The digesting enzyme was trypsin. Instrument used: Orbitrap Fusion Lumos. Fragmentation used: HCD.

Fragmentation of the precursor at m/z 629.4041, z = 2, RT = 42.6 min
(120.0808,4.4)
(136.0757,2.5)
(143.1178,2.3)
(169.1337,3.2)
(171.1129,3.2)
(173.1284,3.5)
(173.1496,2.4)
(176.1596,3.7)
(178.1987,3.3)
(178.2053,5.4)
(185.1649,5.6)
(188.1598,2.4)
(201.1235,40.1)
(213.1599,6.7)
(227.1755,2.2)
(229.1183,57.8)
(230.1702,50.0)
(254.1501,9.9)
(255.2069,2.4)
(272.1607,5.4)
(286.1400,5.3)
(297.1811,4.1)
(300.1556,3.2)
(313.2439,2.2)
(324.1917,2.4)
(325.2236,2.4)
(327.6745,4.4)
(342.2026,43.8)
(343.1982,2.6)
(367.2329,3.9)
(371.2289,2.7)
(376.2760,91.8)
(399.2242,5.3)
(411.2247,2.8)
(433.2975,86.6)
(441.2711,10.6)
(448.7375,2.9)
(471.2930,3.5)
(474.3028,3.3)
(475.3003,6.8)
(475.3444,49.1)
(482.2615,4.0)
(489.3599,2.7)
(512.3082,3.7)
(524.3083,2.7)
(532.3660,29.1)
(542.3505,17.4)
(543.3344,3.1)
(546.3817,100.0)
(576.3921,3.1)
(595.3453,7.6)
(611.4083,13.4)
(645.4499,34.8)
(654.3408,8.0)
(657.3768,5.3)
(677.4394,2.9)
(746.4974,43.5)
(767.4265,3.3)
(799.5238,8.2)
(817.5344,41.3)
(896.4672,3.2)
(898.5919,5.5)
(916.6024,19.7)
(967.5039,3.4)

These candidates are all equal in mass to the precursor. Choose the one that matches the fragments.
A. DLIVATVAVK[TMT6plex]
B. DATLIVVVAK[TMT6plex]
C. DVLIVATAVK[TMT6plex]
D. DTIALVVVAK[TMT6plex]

Option A.

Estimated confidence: 99%
Assignments: 143.1178 is int(VA-28); 171.1129 is int(VA); 185.1649 is int(IV-28); 201.1235 is a2; 213.1599 is int(IV); 227.1755 is int(LI); 229.1183 is b2; 230.1702 is intact tag; 254.1501 is int(VAT-18); 272.1607 is int(VAT); 324.1917 is b3-18; 342.2026 is b3; 343.1982 is int(ATVA); 371.2289 is int(VATV); 376.2760 is y1; 441.2711 is b4; 475.3444 is y2; 512.3082 is b5; 546.3817 is y3; 595.3453 is b6-18; 645.4499 is y4; 746.4974 is y5; 799.5238 is y6-18; 817.5344 is y6; 898.5919 is y7-18; 916.6024 is y7